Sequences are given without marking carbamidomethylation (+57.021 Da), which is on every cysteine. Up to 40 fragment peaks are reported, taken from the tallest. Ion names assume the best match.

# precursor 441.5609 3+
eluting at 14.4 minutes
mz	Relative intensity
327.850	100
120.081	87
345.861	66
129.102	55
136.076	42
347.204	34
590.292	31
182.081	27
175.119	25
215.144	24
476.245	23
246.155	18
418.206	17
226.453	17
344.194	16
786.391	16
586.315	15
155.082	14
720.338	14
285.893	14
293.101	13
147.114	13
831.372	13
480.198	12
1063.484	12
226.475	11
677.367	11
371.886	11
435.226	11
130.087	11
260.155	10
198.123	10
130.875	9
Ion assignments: immonium F (120.081); y(3) (347.204); y(5) (590.292); y(1) (175.119); y(4) (476.245); y(2) (246.155); b(3) (344.194); b(5) (586.315); y(6)-NH3 (720.338); b(2)-H2O (198.123)
What it could be:
- SKQIEFNETAR, firm
Molecular formula: C56H91N17O20 | Theoretical neutral mass: 1321.6626 Da | Error: -1.3 ppm | Matched intensity: 34% | Bond coverage: 7 of 10 | Precursor neutral mass: 1321.661 Da

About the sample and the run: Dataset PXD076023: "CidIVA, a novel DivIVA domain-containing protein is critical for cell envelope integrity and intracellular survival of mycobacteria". The sample: organism: Mycobacterium smegmatis; material: cell lysate immunoprecipitate; treatment: anti-FLAG pull-down; time: 12 h growth. Enzyme: trypsin. Instrument: orbitrap (fragmentation by HCD).